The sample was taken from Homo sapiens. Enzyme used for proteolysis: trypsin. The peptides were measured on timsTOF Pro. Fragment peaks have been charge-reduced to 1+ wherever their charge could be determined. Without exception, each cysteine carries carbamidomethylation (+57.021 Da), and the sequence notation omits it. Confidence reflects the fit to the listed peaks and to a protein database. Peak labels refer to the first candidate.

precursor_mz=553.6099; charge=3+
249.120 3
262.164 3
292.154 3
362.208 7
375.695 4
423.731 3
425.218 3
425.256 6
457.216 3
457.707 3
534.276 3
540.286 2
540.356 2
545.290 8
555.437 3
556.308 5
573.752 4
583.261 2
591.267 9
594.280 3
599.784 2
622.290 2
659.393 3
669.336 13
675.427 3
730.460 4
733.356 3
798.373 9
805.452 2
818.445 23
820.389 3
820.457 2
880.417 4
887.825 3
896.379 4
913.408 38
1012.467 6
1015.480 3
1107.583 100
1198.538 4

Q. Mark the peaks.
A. 249.120 -> b2, 362.208 -> b3, 425.256 -> y3, 540.286 -> y4, 591.267 -> y9-NH3++, 599.784 -> y9++, 669.336 -> y5, 798.373 -> y6, 896.379 -> y7-NH3, 913.408 -> y7, 1012.467 -> y8, 1198.538 -> y9

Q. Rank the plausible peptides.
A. TFLVWVN[Deamidated]EEDHLR
Conf.: confident

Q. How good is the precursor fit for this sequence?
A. The m/z should be 553.6106 in theory, so the error is -1.3 ppm.